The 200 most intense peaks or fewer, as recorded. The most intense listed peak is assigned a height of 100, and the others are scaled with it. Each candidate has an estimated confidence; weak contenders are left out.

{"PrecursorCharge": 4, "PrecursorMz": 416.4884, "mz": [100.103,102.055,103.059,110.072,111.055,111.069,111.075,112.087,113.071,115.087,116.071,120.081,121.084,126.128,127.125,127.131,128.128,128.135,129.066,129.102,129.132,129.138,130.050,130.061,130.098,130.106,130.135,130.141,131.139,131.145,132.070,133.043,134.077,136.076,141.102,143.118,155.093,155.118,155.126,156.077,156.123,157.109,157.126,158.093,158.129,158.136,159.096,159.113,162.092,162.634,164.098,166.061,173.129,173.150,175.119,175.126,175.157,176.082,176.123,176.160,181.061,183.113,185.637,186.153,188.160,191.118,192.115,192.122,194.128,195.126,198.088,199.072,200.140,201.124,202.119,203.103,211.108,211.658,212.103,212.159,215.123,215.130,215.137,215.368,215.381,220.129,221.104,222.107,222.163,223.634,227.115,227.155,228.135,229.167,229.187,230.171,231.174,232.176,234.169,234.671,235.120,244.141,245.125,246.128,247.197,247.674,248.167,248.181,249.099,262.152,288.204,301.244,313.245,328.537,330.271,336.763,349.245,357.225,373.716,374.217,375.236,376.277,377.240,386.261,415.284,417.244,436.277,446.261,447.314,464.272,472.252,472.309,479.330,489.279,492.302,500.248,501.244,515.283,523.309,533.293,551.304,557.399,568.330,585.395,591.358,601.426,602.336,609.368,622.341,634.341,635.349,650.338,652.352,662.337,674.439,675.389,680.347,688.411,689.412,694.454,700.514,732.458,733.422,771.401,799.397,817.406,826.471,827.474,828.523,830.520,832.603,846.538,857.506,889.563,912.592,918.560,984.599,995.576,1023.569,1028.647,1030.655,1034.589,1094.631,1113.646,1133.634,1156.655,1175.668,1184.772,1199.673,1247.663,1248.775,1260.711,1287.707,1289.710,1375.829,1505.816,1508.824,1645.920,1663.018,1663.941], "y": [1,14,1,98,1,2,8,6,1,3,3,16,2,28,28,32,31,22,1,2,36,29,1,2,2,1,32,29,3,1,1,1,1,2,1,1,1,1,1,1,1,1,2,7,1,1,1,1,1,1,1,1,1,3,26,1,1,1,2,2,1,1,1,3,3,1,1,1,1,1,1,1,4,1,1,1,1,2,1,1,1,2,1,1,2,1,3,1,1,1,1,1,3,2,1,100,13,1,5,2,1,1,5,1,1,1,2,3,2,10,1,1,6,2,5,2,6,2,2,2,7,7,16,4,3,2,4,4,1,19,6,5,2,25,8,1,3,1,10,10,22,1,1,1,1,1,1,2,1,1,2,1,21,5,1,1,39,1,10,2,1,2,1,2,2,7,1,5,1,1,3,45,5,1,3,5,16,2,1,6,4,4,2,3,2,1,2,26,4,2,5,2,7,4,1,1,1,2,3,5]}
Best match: (tmt)-FSSEHK(tmt)NLSR
Confidence: 99%
Chemical formula: C67[13C]8H121N19[15N]2O21
Monoisotopic mass: 1661.9255 Da
Error: -0.6 ppm
Bond coverage: 9 of 9
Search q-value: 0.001
Residues whose order the peaks leave open: none
What each peak is: 230.171 = cleaved tag, 110.072 = immonium H, 846.538 = y5, 680.347 = b4, 129.132 = tag reporter, 127.131 = tag reporter, 130.135 = tag reporter, 128.128 = tag reporter, 130.141 = tag reporter, 129.138 = tag reporter, 126.128 = tag reporter, 127.125 = tag reporter, 175.119 = y1, 489.279 = y4, 128.135 = tag reporter, 551.304 = b3, 652.352 = a4, 464.272 = b2, 377.240 = b1, 120.081 = immonium F, 102.055 = immonium E, 231.174 = cleaved tag 13C, 262.152 = y2, 533.293 = b3-H2O, 523.309 = a3, 111.075 = immonium H 13C, 492.302 = y6++, 158.093 = y1-NH3, 375.236 = y3, 817.406 = b5, 349.245 = a1, 472.252 = y4-NH3, 112.087 = immonium R-NH3, 662.337 = b4-H2O, 245.125 = y2-NH3, 472.309 = int(K(tmt)N), 436.277 = a2, 200.140 = int(NL-CO), 446.261 = b2-H2O, 1199.673 = y8, 228.135 = int(NL), 131.139 = tag reporter, 609.368 = int(HK(tmt)N), 328.537 = y6+++, 799.397 = b5-H2O, 635.349 = y9-NH3++, 121.084 = immonium F 13C, 357.225 = y3-H2O, 1094.631 = y7-H2O, 157.109 = y1-H2O, 131.145 = tag reporter, 585.395 = int(K(tmt)NL), 1156.655 = b6-H2O, 828.523 = y5-H2O, 201.124 = int(LS), 103.059 = immonium E 13C, 183.113 = int(LS-H2O), 246.128 = y2-NH3 13C, 173.129 = int(LS-CO), 232.176 = cleaved tag 13C2, 244.141 = y2-H2O, 159.096 = y1-NH3 13C

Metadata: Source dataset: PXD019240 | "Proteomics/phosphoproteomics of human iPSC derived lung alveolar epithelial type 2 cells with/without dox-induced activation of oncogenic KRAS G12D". Derived from Homo sapiens. Experimental condition: strain: iPSC line with NKX2-1 GFP and SFTPC tdTomato reporters; material: iPSC-derived alveolar epithelial type 2 cells; genotype: doxycycline-inducible KRAS G12D in AAVS1; extract: whole proteome; tmt mix: doxycycline vs vehicle. The peptides result from digestion with trypsin. Data were collected on Q Exactive HF-X. Fragments with a clear isotope pattern were recalculated as singly charged ions.